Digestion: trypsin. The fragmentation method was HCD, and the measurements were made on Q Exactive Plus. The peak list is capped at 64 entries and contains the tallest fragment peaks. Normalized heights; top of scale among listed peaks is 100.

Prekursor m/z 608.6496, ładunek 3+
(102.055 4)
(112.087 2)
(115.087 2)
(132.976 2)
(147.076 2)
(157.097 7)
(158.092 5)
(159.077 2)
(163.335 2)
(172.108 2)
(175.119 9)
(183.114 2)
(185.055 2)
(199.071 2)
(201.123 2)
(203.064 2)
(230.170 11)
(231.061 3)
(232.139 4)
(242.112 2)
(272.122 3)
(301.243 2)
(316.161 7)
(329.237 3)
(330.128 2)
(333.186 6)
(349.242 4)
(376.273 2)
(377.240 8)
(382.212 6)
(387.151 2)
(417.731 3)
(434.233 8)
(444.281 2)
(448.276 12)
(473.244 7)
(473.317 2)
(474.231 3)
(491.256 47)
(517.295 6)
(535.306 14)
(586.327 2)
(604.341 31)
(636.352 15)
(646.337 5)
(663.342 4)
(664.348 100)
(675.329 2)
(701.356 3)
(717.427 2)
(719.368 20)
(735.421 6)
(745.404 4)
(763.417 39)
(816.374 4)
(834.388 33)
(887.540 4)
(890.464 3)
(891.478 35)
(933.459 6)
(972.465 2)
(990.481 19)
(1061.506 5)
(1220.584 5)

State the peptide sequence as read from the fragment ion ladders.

The precursor, m/z 608.6496 with charge state 3+, has neutral mass 1822.927 Da.

y fragments, read from the C-terminus, starting with one water and one proton (19.018):
y1 175.119: +156.101 = R
y2 232.139: +57.020 = G
y3 333.186: +101.047 = T
y4 434.233: +101.047 = T
y5 491.256: +57.023 = G
y6 604.341: +113.085 = L/I
y7 719.368: +115.027 = D
y8 834.388: +115.020 = D
y9 933.459: +99.071 = V
y10 990.481: +57.022 = G
y11 1061.506: +71.025 = A
Final y -> MH+: 762.43 = a gap that this step does not resolve

The b ions, taken from the N-terminus, build up from a proton (1.007):
b1 377.240: +376.233 = F with the terminal +229.16
b2 448.276: +71.036 = A
b3 535.306: +87.030 = S
b4 664.348: +129.042 = E
b5 763.417: +99.069 = V
b 891.478: +128.061 = a mass that would fit Q, or A + G
b 1220.584: +329.106 = a gap that this step does not resolve

Assigned peptide (tmt)-FASEVAGVDDLGTTGR, theoretical mass 1822.926 Da. The ladders do not distinguish L from I.

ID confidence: 0.99
Peak assignments: imm(E) (102.055), imm(R-NH3) (112.087), int. GV (157.097), y1-NH3 (158.092), int. AS (159.077), y1 (175.119), int. DD-CO (203.064), whole tag (230.170), int. DD (231.061), y2 (232.139), int. GVD (272.122), y3-NH3 (316.161), int. VDD (330.128), y3 (333.186), a1 (349.242), b1 (377.240), int. GVDD (387.151), y4 (434.233), b2 (448.276), y5-H2O (473.244), y5-NH3 (474.231), y5 (491.256), b3-H2O (517.295), b3 (535.306), y6-H2O (586.327), y6 (604.341), a4 (636.352), b4-H2O (646.337), b4 (664.348), y7-H2O (701.356), y7 (719.368), a5 (735.421), b5-H2O (745.404), b5 (763.417), y8-H2O (816.374), y8 (834.388), b7 (891.478), y9 (933.459), y10-H2O (972.465), y10 (990.481), y11 (1061.506), b10 (1220.584)